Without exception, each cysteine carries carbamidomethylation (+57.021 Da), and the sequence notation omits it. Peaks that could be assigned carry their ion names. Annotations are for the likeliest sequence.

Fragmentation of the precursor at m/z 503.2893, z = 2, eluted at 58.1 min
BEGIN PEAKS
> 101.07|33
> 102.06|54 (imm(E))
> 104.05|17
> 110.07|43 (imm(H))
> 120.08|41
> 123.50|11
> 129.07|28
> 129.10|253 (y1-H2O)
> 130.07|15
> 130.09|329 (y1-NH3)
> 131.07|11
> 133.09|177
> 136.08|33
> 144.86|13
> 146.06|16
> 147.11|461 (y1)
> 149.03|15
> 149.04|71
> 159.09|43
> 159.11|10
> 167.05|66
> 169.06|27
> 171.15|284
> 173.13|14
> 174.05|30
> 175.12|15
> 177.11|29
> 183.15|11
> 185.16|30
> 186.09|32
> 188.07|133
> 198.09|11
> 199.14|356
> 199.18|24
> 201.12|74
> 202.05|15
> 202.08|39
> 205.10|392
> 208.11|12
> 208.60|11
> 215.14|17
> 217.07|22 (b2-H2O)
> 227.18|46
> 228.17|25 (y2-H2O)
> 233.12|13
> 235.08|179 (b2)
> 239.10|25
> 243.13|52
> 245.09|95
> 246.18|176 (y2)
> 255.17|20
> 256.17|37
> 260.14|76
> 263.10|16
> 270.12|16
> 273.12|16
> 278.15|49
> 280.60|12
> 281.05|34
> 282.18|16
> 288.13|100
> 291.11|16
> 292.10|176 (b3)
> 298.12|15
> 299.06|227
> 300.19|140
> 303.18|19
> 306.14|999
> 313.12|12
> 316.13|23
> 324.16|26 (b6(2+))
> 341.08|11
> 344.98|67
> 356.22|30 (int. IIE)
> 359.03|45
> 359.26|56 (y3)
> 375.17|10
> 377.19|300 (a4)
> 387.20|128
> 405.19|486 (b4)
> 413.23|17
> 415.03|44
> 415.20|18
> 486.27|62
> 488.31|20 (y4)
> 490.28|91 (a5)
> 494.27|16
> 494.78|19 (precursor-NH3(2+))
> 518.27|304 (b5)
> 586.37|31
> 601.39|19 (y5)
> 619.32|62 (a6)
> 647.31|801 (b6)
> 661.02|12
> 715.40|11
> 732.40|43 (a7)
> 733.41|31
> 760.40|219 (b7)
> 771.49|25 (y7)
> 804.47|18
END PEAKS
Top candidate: HN[-17.0265]GIIELVK
Assignment confidence: moderate, 75%
Also possible: none of these (very low, 25%)
Observed mass: 1004.564 Da

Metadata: Digestion enzyme: trypsin. Fragmentation: HCD; instrument: Q Exactive HF.